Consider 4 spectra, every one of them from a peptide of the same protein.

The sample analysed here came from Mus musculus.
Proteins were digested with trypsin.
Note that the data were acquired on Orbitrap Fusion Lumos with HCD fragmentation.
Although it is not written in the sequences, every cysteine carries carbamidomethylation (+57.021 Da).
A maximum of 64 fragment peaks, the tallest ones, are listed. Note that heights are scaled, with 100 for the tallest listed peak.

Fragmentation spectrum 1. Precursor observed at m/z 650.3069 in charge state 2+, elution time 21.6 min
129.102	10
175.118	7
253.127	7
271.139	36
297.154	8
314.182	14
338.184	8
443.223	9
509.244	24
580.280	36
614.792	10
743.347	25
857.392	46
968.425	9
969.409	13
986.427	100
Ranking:
1) AK(+114.04)ENYAGNYR	very strong, 99%
What each peak is:
129.102	10	?
175.118	7	y1
253.127	7	?
271.139	36	?
297.154	8	b2-NH3
314.182	14	b2
338.184	8	y2
443.223	9	b3
509.244	24	y4
580.280	36	y5
614.792	10	y9^2
743.347	25	y6
857.392	46	y7
968.425	9	y8-H2O
969.409	13	y8-NH3
986.427	100	y8

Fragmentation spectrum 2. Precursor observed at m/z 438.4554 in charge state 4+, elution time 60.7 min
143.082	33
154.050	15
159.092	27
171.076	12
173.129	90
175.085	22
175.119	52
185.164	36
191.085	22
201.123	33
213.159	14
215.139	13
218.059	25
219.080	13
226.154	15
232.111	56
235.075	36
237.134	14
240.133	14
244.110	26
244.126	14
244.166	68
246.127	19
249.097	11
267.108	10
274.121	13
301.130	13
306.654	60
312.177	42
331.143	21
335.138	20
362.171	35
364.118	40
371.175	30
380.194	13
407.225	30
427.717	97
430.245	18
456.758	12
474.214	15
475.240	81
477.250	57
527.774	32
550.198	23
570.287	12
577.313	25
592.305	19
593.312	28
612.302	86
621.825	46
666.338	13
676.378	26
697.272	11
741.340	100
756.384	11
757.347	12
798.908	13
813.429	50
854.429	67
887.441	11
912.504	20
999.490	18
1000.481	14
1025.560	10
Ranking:
1) SM(+15.99)EWFTVIEHYHR	very strong, 99%
What each peak is:
143.082	33	?
154.050	15	?
159.092	27	imm. W
171.076	12	b2-CH4SO
173.129	90	int(TV-CO)
175.085	22	?
175.119	52	y1
185.164	36	int(VI-CO)
191.085	22	?
201.123	33	int(TV)
213.159	14	int(VI)
215.139	13	?
218.059	25	?
219.080	13	?
226.154	15	?
232.111	56	?
235.075	36	b2
237.134	14	?
240.133	14	?
244.110	26	?
244.126	14	?
244.166	68	?
246.127	19	?
249.097	11	int(EH-H2O)
267.108	10	int(EH)
274.121	13	?
301.130	13	int(HY)
306.654	60	y4^2
312.177	42	y2
331.143	21	?
335.138	20	?
362.171	35	y5-H2O^2
364.118	40	b3
371.175	30	y5^2
380.194	13	int(IEH)
407.225	30	?
427.717	97	y6^2
430.245	18	?
456.758	12	?
474.214	15	?
475.240	81	y3
477.250	57	y7^2
527.774	32	y8^2
550.198	23	b4
570.287	12	?
577.313	25	?
592.305	19	y9-H2O^2
593.312	28	?
612.302	86	y4
621.825	46	?
666.338	13	?
676.378	26	?
697.272	11	b5
741.340	100	y5
756.384	11	?
757.347	12	?
798.908	13	?
813.429	50	?
854.429	67	y6
887.441	11	?
912.504	20	?
999.490	18	?
1000.481	14	?
1025.560	10	?

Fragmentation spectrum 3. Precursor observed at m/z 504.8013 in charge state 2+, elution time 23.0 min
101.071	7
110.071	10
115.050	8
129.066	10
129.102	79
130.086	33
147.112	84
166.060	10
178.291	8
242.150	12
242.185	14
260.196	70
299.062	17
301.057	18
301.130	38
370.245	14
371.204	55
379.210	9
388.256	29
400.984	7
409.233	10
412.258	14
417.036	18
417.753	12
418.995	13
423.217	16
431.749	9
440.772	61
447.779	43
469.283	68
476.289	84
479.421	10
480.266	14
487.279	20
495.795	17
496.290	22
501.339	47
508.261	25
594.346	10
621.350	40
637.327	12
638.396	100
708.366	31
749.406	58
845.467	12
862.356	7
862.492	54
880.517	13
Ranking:
1) AGK(+114.04)HLQLK	very strong, 99%
What each peak is:
101.071	7	a2
110.071	10	imm. H
115.050	8	?
129.066	10	b2
129.102	79	y1-H2O
130.086	33	y1-NH3
147.112	84	y1
166.060	10	?
178.291	8	?
242.150	12	int(LQ)
242.185	14	y2-H2O
260.196	70	y2
299.062	17	?
301.057	18	?
301.130	38	?
370.245	14	y3-H2O
371.204	55	b3
379.210	9	int(HLQ)
388.256	29	y3
400.984	7	?
409.233	10	?
412.258	14	?
417.036	18	?
417.753	12	?
418.995	13	?
423.217	16	?
431.749	9	b7^2
440.772	61	y6^2
447.779	43	?
469.283	68	y7^2
476.289	84	?
479.421	10	?
480.266	14	a4
487.279	20	?
495.795	17	precursor-H2O^2
496.290	22	precursor-NH3^2
501.339	47	y4
508.261	25	b4
594.346	10	?
621.350	40	b5
637.327	12	?
638.396	100	y5
708.366	31	?
749.406	58	b6
845.467	12	b7-NH3
862.356	7	?
862.492	54	b7
880.517	13	?

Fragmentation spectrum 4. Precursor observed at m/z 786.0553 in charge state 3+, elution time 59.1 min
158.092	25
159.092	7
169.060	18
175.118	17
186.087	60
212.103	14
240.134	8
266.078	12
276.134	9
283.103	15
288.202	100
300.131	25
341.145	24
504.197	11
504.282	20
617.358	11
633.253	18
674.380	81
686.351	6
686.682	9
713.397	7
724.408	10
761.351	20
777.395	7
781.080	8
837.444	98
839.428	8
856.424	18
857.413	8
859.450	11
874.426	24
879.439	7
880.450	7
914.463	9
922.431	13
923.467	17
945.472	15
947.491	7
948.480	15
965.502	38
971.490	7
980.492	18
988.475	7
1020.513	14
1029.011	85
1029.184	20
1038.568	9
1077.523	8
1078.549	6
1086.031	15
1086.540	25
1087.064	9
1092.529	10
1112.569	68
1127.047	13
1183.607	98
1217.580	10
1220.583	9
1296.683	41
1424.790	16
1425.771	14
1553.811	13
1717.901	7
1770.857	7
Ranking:
1) NANPNEYEKIAFQYGITDLR	very strong, 99%
What each peak is:
158.092	25	a2
159.092	7	?
169.060	18	b2-NH3
175.118	17	y1
186.087	60	b2
212.103	14	int(NP)
240.134	8	?
266.078	12	?
276.134	9	int(FQ)
283.103	15	b3-NH3
288.202	100	y2
300.131	25	b3
341.145	24	int(PNE)
504.197	11	?
504.282	20	y4
617.358	11	y5
633.253	18	int(PNEYE)
674.380	81	y6
686.351	6	y17^3
686.682	9	y17^3 M+1
713.397	7	?
724.408	10	?
761.351	20	?
777.395	7	?
781.080	8	?
837.444	98	y7
839.428	8	?
856.424	18	?
857.413	8	?
859.450	11	?
874.426	24	?
879.439	7	?
880.450	7	?
914.463	9	y15-H2O^2
922.431	13	?
923.467	17	y15^2
945.472	15	?
947.491	7	y8-H2O
948.480	15	y8-NH3
965.502	38	y8
971.490	7	y16-H2O^2
980.492	18	y16^2
988.475	7	?
1020.513	14	y17-NH3^2
1029.011	85	y17^2
1029.184	20	?
1038.568	9	?
1077.523	8	y18-NH3^2
1078.549	6	?
1086.031	15	y18^2
1086.540	25	y18^2 M+1
1087.064	9	?
1092.529	10	?
1112.569	68	y9
1127.047	13	?
1183.607	98	y10
1217.580	10	?
1220.583	9	?
1296.683	41	y11
1424.790	16	y12
1425.771	14	?
1553.811	13	y13
1717.901	7	?
1770.857	7	?

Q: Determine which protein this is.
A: Myosin-binding protein C, slow-type (Mybpc1, A0A571BEN1).

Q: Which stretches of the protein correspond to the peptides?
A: AGKHLQLK (93-100), AKENYAGNYR (119-128), NANPNEYEKIAFQYGITDLR (203-222), SMEWFTVIEHYHR (944-956).

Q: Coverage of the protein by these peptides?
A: 51 of the 1139 residues, or 4%.